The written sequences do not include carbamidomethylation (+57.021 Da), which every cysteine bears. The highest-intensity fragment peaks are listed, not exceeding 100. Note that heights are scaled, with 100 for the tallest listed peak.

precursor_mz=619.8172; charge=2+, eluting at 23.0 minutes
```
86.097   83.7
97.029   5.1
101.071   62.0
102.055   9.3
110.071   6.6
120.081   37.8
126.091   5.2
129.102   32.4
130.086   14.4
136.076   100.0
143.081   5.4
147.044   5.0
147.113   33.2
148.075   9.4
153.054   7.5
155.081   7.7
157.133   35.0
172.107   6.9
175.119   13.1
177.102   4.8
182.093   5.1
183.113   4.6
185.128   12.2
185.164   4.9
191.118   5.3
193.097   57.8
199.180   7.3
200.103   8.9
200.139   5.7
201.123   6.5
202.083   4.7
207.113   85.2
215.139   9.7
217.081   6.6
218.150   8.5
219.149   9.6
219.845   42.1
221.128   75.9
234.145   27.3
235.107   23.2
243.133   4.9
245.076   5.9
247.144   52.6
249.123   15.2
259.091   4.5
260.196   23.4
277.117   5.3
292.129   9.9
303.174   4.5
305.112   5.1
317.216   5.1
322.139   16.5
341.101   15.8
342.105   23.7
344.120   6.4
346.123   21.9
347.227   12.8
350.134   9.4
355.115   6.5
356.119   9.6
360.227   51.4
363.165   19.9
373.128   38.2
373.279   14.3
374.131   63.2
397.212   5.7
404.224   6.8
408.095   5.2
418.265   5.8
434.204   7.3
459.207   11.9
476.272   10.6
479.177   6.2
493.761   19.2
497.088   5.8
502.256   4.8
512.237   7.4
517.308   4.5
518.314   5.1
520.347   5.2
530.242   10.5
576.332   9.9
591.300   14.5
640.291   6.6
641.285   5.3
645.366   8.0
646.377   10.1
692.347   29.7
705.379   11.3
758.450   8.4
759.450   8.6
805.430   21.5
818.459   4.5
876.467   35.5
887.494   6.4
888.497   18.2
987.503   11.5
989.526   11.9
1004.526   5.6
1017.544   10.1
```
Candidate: AYQALTDEISK (confidence 99%)
Mods: none; Elemental formula: C54H87N13O20; Theoretical neutral mass: 1237.6190 Da; Share of listed intensity explained: 41%; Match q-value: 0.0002; Precursor neutral mass: 1237.620 Da
Fragment ions: 147.113 is y1, 234.145 is y2, 347.227 is y3, 476.272 is y4, 591.300 is y5, 692.347 is y6, 805.430 is y7, 876.467 is y8, 1004.526 is y9, 235.107 is b2, 363.165 is b3, 434.204 is b4, 129.102 is y1-H2O, 130.086 is y1-NH3, 987.503 is y9-NH3, 493.761 is y9-H2O++, 207.113 is a2, 346.123 is int(TDE), 459.207 is int(LTDE), 86.097 is L/I immonium, 101.071 is Q immonium, 102.055 is E immonium, 136.076 is Y immonium

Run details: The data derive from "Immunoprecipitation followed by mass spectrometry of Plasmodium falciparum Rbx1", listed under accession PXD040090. Sample organism: Plasmodium falciparum 3D7. Sample details: genotype: episomal PfRbx1-myc expression; treatment: Myc-Trap immunoprecipitation; extract: anti-Myc immunoprecipitate eluate. The protease here was trypsin. Instrument = Q Exactive HF; fragmentation = HCD.